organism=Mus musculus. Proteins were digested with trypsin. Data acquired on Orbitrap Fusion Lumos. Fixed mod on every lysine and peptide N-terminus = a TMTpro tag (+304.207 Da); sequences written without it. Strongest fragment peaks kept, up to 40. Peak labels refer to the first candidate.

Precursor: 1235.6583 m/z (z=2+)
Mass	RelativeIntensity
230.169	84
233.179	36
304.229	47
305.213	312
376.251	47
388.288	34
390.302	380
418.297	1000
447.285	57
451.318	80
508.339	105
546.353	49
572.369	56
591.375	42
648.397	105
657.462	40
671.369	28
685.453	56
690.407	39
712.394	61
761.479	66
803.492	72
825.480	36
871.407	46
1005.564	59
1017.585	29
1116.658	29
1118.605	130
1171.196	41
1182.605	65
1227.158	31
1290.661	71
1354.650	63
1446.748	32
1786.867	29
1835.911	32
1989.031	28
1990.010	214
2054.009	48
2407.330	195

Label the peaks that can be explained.
305.213: whole tag
390.302: a1
418.297: b1
451.318: y1
508.339: y2
572.369: b3
591.375: y3-CH4SO
648.397: y4-CH4SO
657.462: a4
685.453: b4
712.394: y4
761.479: y5-CH4SO
825.480: y5
1017.585: b8
1116.658: b9
1118.605: y9-CH4SO
1182.605: y9
1290.661: y11-CH4SO
1354.650: y11
1446.748: y13-CH4SO

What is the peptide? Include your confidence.
#1 IPGISSTGVGDGGNELGM[+15.9949]GK - high, 99%

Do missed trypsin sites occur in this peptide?
Zero.

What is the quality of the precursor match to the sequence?
Compared with the calculated m/z (1235.6588), the error amounts to -0.4 ppm.

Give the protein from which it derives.
D-glutamate cyclase, mitochondrial (Dglucy, Q8BH86), residues 471 to 490.